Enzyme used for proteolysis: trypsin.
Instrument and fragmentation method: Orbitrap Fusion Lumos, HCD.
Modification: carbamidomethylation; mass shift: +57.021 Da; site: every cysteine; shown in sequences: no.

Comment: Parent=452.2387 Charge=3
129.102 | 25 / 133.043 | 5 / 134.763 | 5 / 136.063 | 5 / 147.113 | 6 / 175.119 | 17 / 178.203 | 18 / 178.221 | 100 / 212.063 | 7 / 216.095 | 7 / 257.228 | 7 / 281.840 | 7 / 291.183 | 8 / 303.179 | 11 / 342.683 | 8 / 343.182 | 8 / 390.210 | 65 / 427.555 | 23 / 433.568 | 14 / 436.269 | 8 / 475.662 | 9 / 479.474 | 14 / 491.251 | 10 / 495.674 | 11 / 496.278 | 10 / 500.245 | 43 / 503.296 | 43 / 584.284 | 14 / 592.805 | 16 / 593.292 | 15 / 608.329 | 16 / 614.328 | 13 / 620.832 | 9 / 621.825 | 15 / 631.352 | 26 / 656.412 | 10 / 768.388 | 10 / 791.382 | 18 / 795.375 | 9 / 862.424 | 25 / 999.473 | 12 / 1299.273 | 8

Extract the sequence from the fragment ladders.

Precursor (3+) at m/z 452.2387: neutral mass 1353.694 Da.

Beginning at water plus a proton (19.018), read the y ions from the C-terminus:
y1 175.119: +156.101 = R
y2 303.179: +128.060 = Q
y3 390.210: +87.031 = S
y4 503.296: +113.086 = L/I
y5 631.352: +128.056 = Q
y6 791.382: +160.030 = C(+57.02)
y7 862.424: +71.042 = A
y8 999.473: +137.049 = H
Going from the last y ion to the whole peptide (MH+): 355.23 = a gap of unknown composition

Combined: [355.23 Da]HACQLSQR. These steps give only the mass of each gap. Read L as L or I.

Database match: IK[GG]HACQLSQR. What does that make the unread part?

IK[GG] accounts for the 355.23 gap (calc. 355.222).
Peptide mass: 1353.694 Da (calculated).

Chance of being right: 0.99
Assigned peaks: y1 = 175.119; y2 = 303.179; y3 = 390.210; y4 = 503.296; y5 = 631.352; y6 = 791.382; y7 = 862.424; y8 = 999.473; y8++ = 500.245; y5-NH3 = 614.328; imm(C(cam)) = 133.043